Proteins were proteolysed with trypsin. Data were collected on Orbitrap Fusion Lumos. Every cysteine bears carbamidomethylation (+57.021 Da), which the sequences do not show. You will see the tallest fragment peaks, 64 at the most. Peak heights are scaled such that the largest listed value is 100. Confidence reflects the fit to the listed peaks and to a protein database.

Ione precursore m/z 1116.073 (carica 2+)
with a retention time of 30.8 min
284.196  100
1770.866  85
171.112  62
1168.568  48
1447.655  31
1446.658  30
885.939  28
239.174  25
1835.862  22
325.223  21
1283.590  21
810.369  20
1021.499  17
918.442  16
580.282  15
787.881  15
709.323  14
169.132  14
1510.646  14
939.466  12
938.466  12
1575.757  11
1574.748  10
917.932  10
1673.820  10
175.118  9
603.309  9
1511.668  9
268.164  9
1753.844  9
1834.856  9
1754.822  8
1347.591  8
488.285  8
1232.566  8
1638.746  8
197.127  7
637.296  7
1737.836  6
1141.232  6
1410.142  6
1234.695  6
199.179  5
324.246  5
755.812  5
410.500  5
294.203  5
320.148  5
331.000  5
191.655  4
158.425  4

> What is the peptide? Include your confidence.
1. AVIIPVKYDFM(+15.99)KTENQYR (0.99)

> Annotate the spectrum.
171.112 b2; 175.118 y1; 284.196 b3; 325.223 int. PVK; 488.285 int. PVKY; 580.282 y4; 603.309 int. PVKYD; 709.323 y5; 810.369 y6; 885.939 y14-CH4SO^2; 917.932 y14^2; 918.442 y14^2+i; 938.466 y7; 939.466 y7+i; 1021.499 y8-CH4SO; 1168.568 y9-CH4SO; 1232.566 y9; 1283.590 y10-CH4SO; 1347.591 y10; 1446.658 y11-CH4SO; 1447.655 y11-CH4SO+i; 1510.646 y11; 1574.748 y12-CH4SO; 1575.757 y12-CH4SO+i; 1638.746 y12; 1673.820 y13-CH4SO; 1737.836 y13; 1770.866 y14-CH4SO; 1834.856 y14

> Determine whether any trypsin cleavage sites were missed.
Uncut after K7 and K12; total 2.

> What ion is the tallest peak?
m/z 284.196 is labelled b3, which refers to the first 3 residues (AVI), charge 1+.